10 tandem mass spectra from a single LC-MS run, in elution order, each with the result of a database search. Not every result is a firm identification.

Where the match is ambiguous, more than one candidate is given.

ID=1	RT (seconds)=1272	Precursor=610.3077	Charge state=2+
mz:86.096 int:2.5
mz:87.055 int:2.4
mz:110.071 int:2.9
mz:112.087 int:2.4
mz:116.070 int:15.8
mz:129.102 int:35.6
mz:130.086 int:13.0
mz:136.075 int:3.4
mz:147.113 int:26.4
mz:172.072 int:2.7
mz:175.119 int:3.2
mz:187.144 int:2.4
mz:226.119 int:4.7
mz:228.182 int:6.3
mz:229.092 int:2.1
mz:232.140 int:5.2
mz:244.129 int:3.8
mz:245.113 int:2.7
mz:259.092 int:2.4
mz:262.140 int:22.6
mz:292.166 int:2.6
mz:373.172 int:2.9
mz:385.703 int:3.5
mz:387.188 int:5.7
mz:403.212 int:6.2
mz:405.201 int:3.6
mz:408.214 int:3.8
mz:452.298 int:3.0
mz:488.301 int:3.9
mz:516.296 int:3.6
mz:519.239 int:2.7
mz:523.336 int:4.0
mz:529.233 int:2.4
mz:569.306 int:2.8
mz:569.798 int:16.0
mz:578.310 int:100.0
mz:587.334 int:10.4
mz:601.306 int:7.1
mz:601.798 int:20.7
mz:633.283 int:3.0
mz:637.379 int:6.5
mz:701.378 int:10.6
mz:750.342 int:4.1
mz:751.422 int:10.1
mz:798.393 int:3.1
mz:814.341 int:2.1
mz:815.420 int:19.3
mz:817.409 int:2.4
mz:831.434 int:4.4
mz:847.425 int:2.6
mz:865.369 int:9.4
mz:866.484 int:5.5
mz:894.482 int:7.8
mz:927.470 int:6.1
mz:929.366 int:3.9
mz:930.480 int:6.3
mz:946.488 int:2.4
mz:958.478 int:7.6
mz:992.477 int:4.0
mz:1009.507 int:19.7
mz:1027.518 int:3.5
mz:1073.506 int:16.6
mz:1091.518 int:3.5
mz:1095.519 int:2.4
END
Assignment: RVM(ox)LANNE(me)DK (90%)
PTMs: oxidation on M3 and methylation on E8; Precursor mass error: -1.5 ppm; Bond coverage: 7 of 9
Annotated peaks: 86.10 imm(L/I), 87.06 imm(N), 112.09 imm(R-NH3), 129.10 y1-H2O, 130.09 y1-NH3, 147.11 y1, 228.18 a2, 244.13 y2-H2O, 245.11 y2-NH3, 262.14 y2, 387.19 y3-H2O, 403.21 b3, 405.20 y3, 408.21 b7²⁺, 452.30 b4-CH4SO, 488.30 a4, 516.30 b4, 519.24 y4, 523.34 b5-CH4SO, 578.31 precursor-CH4SO²⁺, 587.33 b5, 601.31 precursor-H2O²⁺, 601.80 precursor-NH3²⁺, 633.28 y5, 637.38 b6-CH4SO, 701.38 b6, 751.42 b7-CH4SO, 798.39 b7-NH3, 815.42 b7, 817.41 y7, 894.48 b8-CH4SO, 930.48 a8, 958.48 b8, 1009.51 b9-CH4SO, 1073.51 b9

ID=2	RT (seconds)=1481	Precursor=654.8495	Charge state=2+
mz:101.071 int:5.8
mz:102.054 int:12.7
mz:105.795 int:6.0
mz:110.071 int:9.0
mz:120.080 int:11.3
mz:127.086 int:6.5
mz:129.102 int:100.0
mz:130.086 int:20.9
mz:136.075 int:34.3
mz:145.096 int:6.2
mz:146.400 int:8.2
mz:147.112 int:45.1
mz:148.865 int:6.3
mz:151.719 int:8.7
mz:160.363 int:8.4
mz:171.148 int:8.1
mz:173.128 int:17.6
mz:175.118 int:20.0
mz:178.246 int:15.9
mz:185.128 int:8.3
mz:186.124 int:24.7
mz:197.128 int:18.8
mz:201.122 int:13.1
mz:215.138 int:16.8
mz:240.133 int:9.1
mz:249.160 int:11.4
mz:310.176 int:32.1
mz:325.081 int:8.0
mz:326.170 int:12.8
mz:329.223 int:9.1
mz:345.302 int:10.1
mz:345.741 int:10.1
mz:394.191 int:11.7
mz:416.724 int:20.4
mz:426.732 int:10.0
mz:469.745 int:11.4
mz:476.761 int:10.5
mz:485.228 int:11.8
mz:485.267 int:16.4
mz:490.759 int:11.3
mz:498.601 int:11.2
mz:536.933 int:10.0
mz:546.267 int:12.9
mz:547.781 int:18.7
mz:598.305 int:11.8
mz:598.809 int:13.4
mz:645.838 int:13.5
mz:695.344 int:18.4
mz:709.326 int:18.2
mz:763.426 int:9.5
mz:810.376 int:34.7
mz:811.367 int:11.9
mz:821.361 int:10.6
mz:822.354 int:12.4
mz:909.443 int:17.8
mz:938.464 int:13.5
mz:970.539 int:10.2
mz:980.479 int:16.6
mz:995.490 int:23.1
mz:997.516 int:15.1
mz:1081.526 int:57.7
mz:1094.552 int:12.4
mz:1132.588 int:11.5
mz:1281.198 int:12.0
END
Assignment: KVTASIYGGE(me)NR (85%)
PTMs: methylation on E10; Precursor mass error: +0.8 ppm; Bond coverage: 6 of 11
Annotated peaks: 136.08 imm(Y), 175.12 y1, 546.27 y5, 645.84 precursor-H2O²⁺, 709.33 y6, 763.43 b7, 909.44 y8, 980.48 y9, 1081.53 y10

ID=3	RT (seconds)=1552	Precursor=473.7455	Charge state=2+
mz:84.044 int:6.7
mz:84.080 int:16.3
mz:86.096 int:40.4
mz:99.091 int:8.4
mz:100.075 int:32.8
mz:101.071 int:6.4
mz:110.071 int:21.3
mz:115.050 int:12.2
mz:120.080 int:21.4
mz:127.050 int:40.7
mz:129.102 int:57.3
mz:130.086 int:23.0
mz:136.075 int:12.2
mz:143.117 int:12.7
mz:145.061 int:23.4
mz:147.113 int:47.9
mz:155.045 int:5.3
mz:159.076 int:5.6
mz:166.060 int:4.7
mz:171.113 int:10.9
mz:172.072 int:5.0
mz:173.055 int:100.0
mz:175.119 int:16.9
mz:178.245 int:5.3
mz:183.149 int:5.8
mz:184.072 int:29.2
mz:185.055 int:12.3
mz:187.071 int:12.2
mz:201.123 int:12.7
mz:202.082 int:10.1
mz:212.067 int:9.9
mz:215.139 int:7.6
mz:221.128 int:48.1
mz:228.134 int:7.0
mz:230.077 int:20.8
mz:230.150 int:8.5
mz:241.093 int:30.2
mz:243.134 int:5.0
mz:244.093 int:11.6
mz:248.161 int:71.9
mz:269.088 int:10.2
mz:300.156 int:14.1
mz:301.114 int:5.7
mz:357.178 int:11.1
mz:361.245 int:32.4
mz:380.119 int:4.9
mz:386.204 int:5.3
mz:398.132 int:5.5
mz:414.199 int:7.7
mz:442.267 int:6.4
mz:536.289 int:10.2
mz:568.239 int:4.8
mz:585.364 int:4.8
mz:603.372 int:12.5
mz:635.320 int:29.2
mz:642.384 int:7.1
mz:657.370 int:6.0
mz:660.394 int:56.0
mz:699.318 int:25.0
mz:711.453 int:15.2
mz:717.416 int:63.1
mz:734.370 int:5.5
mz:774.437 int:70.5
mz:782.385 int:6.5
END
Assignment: GN(deam)GGGELLTK (95%)
PTMs: deamidation on N2; Precursor mass error: -0.3 ppm; Bond coverage: 7 of 9
Annotated peaks: 84.04 imm(E-H2O), 84.08 imm(K-NH3), 86.10 imm(L/I), 115.05 int GG, 129.10 y1-H2O, 130.09 y1-NH3, 145.06 a2, 147.11 y1, 155.05 b2-H2O, 159.08 int GE-CO, 172.07 int GGG, 173.06 b2, 187.07 int GE, 202.08 a3, 212.07 b3-H2O, 215.14 int LT, 230.08 b3, 230.15 y2-H2O, 243.13 int EL, 244.09 int GGE, 248.16 y2, 269.09 b4-H2O, 300.16 int GEL, 301.11 int GGGE, 357.18 int GGEL, 361.25 y3, 568.24 b7-H2O, 585.36 y5-H2O, 603.37 y5, 642.38 y6-H2O, 660.39 y6, 717.42 y7, 774.44 y8

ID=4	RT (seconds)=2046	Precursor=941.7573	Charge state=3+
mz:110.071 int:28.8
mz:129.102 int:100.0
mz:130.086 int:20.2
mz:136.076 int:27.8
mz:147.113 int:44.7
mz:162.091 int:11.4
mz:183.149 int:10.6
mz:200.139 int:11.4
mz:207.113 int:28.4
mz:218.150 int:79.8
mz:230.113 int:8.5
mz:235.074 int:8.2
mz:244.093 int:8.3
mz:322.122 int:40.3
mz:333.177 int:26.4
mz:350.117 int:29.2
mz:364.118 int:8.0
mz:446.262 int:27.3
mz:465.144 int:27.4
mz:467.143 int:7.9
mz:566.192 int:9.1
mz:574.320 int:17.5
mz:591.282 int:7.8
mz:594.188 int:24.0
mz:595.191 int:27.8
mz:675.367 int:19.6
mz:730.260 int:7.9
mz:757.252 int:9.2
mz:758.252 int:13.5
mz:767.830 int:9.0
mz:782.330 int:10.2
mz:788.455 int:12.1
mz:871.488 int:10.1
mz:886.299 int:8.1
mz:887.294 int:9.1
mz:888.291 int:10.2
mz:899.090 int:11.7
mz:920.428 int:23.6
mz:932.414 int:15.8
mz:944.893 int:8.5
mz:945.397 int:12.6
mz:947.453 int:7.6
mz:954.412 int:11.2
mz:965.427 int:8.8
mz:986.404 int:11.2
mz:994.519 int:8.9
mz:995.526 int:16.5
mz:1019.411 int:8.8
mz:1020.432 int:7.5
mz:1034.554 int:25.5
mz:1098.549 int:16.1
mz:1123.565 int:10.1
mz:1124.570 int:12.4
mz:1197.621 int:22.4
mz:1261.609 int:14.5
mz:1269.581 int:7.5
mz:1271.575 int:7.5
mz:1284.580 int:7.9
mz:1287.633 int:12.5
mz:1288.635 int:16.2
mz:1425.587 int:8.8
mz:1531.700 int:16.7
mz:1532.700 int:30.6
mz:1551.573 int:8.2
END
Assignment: KVM(diox)SELQDMDESHYYM(ox)ITQLDAK (45%); or KVMSELQDM(diox)DESHYYM(ox)ITQLDAK (40%)
The fragments leave the site open.
Annotated peaks under the best match: 110.07 imm(H), 129.10 y1-H2O, 130.09 y1-NH3, 136.08 imm(Y), 147.11 y1, 200.14 y2-H2O, 218.15 y2, 333.18 y3, 446.26 y4, 574.32 y5, 675.37 y6, 788.46 y7, 871.49 y8-CH4SO, 920.43 precursor-CH4SO³⁺, 944.89 b15²⁺, 945.40 b15²⁺ iso1, 1034.55 y9-CH4SO, 1098.55 y9, 1197.62 y10-CH4SO, 1261.61 y10, 1425.59 b12

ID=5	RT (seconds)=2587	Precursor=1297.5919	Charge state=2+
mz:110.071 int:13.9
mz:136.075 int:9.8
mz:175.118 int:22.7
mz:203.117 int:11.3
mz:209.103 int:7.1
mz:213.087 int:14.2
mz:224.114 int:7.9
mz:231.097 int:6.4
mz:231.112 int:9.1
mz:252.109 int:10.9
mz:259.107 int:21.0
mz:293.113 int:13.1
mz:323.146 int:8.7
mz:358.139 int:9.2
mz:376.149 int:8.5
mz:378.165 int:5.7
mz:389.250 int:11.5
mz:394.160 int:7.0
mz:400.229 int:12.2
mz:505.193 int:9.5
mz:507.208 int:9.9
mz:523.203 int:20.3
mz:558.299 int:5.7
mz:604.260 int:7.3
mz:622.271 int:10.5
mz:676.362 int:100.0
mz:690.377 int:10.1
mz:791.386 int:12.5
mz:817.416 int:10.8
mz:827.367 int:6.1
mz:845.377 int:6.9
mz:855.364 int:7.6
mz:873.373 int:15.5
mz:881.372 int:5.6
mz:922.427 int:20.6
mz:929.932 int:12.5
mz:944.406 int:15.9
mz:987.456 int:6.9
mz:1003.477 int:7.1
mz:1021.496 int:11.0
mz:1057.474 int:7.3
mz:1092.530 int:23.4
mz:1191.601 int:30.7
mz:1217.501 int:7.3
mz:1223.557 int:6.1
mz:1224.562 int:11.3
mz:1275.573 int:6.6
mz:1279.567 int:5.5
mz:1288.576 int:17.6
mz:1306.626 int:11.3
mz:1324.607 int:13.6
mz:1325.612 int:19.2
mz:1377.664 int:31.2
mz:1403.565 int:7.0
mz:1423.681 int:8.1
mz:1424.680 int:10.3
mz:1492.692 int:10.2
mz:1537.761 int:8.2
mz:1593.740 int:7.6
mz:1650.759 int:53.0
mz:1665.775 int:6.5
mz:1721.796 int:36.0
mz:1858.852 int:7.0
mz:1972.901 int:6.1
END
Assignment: (ac)-ASYEVNHTGTDADVAVMDGTELTR (75%)
Annotated peaks: 110.07 imm(H), 136.08 imm(Y), 175.12 y1, 213.09 int TE-H2O, 224.11 int NH-CO, 231.10 int TE, 252.11 int NH, 293.11 int YE, 389.25 y3, 676.36 y6, 791.39 y7, 922.43 y8, 944.41 b8, 1003.48 y9-H2O, 1021.50 y9, 1092.53 y10, 1191.60 y11, 1217.50 b11, 1288.58 precursor-H2O²⁺, 1306.63 y12, 1377.66 y13, 1403.57 b13, 1492.69 y14, 1593.74 y15, 1650.76 y16

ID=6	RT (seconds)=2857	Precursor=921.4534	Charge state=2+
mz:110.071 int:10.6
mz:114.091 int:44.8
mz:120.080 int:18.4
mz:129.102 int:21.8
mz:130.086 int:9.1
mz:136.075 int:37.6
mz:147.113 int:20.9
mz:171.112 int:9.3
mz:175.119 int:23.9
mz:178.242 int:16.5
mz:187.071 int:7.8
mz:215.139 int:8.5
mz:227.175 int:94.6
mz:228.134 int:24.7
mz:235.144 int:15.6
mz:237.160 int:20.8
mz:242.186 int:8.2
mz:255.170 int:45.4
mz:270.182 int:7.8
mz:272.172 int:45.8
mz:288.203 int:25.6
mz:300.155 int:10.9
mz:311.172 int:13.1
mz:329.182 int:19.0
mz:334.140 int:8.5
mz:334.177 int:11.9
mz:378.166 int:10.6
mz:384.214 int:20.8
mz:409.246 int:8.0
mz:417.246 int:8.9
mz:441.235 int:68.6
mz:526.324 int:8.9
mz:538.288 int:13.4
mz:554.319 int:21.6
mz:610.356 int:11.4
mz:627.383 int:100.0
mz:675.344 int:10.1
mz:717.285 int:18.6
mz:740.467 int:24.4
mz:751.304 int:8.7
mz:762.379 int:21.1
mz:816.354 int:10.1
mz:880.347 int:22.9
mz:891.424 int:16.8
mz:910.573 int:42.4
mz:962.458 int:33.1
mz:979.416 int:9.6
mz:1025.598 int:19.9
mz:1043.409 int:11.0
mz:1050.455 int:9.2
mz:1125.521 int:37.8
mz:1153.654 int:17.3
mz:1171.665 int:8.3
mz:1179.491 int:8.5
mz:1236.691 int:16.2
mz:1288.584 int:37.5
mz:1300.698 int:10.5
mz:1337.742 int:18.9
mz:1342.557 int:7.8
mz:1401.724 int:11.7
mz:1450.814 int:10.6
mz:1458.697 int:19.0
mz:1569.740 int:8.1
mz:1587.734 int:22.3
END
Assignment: (ac)-VIEGLYYAESHEYVK (80%)
Annotated peaks: 110.07 imm(H), 114.09 a1, 129.10 y1-H2O, 130.09 y1-NH3, 136.08 imm(Y), 147.11 y1, 171.11 int GL, 187.07 int EG, 227.18 a2, 237.16 b2-H2O, 255.17 b2, 300.16 int IEG, 334.18 int GLY, 384.21 b3, 409.25 y3, 441.24 b4, 526.32 a5, 538.29 y4, 554.32 b5, 675.34 y5, 762.38 y6, 891.42 y7, 962.46 y8, 1125.52 y9, 1288.58 y10, 1458.70 y12, 1587.73 y13

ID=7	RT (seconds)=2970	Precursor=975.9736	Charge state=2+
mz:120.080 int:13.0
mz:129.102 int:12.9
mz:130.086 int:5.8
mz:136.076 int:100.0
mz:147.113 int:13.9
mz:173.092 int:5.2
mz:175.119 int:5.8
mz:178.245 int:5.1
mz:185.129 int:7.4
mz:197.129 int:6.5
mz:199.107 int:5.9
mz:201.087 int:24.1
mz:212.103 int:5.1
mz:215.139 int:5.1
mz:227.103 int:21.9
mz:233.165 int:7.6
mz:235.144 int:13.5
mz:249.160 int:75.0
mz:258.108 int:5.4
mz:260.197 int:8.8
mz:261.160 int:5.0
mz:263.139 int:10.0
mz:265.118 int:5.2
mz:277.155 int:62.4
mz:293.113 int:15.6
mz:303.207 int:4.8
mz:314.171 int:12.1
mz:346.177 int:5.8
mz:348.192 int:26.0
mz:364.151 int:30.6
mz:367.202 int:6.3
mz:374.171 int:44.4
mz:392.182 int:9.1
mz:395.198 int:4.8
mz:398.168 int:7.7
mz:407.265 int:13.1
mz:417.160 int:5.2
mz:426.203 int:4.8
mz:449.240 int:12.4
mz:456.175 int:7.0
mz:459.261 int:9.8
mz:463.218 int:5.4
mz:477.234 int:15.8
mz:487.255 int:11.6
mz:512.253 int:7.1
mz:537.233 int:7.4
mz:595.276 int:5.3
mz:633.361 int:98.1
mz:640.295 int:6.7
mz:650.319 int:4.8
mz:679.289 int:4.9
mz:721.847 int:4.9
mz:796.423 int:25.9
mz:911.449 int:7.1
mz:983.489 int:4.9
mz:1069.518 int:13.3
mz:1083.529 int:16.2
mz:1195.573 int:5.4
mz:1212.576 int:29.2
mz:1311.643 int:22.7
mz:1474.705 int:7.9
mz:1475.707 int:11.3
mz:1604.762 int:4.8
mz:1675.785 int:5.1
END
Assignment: no confident match

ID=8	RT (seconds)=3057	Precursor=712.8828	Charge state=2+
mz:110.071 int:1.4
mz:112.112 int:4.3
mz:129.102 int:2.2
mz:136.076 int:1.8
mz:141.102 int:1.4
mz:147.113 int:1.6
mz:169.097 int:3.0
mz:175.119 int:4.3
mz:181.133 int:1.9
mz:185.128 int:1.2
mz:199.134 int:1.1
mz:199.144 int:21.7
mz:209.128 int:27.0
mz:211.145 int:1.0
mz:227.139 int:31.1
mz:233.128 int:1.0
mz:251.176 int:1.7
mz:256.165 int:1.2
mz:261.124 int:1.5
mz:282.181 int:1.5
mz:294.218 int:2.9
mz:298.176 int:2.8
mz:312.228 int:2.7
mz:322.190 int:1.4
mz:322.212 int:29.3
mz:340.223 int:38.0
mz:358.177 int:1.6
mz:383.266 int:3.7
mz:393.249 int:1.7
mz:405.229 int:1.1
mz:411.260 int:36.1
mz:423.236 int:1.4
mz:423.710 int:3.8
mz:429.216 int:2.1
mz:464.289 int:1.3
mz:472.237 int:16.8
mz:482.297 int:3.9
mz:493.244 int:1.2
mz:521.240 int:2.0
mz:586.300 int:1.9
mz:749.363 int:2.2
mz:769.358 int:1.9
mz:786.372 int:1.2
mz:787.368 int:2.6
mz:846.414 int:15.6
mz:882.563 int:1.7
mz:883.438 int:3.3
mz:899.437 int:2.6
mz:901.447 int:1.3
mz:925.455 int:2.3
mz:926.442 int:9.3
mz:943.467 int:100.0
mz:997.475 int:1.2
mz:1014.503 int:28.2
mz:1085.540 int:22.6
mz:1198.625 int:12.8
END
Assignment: (+26)-LSLAAPPYYTFR (85%)
PTMs: an acetaldehyde adduct on the N-terminus; Precursor mass error: +0.7 ppm; Bond coverage: 10 of 11
Annotated peaks: 112.11 a1, 136.08 imm(Y), 141.10 int AP-CO, 169.10 int AP, 175.12 y1, 185.13 int LA, 199.14 a2, 209.13 b2-H2O, 227.14 b2, 233.13 int PY-CO, 256.17 int LAA, 261.12 int PY, 312.23 a3, 322.19 y2, 322.21 b3-H2O, 340.22 b3, 358.18 int PPY, 383.27 a4, 393.25 b4-H2O, 411.26 b4, 423.24 y3, 423.71 y6²⁺, 429.22 int APPY, 464.29 b5-H2O, 472.24 y7²⁺, 482.30 b5, 521.24 int PPYY, 586.30 y4, 749.36 y5, 769.36 int PPYYTF, 846.41 y6, 925.46 y7-H2O, 926.44 y7-NH3, 943.47 y7, 997.48 y8-NH3, 1014.50 y8, 1085.54 y9, 1198.63 y10

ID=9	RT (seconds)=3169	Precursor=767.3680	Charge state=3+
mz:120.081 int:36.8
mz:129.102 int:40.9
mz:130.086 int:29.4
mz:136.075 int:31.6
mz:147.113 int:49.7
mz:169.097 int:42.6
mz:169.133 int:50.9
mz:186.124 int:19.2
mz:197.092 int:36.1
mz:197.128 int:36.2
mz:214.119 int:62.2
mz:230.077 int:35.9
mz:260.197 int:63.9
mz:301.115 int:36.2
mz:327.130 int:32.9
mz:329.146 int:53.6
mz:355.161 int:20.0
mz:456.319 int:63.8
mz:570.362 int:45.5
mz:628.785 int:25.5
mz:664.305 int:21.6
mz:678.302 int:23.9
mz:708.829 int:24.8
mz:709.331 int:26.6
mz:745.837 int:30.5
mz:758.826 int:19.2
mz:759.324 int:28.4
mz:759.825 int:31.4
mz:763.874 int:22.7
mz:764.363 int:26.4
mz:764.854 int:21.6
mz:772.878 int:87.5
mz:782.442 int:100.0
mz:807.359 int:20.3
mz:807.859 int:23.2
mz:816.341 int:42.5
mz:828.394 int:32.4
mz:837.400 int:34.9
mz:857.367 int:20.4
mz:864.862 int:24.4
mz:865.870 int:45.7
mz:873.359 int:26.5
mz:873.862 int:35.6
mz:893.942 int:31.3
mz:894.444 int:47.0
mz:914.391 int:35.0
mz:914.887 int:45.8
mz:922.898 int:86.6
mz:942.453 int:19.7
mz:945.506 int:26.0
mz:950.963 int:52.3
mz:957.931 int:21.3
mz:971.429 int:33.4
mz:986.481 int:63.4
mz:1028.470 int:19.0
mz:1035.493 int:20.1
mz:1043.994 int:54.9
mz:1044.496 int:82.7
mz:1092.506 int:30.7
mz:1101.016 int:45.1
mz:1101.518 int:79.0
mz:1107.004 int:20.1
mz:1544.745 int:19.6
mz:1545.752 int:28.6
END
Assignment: unassigned

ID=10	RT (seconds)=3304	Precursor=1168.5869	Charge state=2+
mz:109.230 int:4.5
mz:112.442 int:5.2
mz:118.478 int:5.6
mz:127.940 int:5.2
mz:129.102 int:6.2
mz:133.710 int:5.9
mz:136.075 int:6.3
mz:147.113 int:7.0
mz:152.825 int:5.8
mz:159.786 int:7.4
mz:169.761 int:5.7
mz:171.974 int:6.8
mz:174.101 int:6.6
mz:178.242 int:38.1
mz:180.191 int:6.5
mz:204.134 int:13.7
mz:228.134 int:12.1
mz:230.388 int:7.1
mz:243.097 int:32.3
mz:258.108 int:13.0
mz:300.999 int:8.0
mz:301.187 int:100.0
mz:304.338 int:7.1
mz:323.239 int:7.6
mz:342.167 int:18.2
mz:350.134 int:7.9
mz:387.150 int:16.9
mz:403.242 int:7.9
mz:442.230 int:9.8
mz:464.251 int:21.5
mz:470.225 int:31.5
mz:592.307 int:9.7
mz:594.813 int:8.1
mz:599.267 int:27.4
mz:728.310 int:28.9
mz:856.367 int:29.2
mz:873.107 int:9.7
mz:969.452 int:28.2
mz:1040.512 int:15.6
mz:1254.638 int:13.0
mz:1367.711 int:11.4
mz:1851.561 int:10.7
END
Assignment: (+26)-TDVQEEQILTIYGEVQYPGK (90%)
PTMs: an acetaldehyde adduct on the N-terminus; Precursor mass error: +0.4 ppm; Bond coverage: 14 of 19
Annotated peaks: 129.10 y1-H2O, 136.08 imm(Y), 147.11 y1, 204.13 y2, 228.13 int VQ, 243.10 b2, 258.11 int QE, 301.19 y3, 342.17 b3, 350.13 int YGE, 387.15 int QEE, 442.23 a4, 464.25 y4, 470.23 b4, 592.31 y5, 599.27 b5, 728.31 b6, 856.37 b7, 969.45 b8, 1040.51 y9, 1254.64 y11, 1367.71 y12

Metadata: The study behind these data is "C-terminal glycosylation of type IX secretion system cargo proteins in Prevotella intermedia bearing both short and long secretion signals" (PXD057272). Source organism: Prevotella intermedia ATCC 25611 = DSM 20706. Sample details: strain: ATCC 25611; medium: brain-heart infusion and tryptic soy broth with hemin, vitamin K and cysteine; time: 24 h growth. Protein digestion was performed with trypsin. Instrument: Orbitrap Fusion Lumos.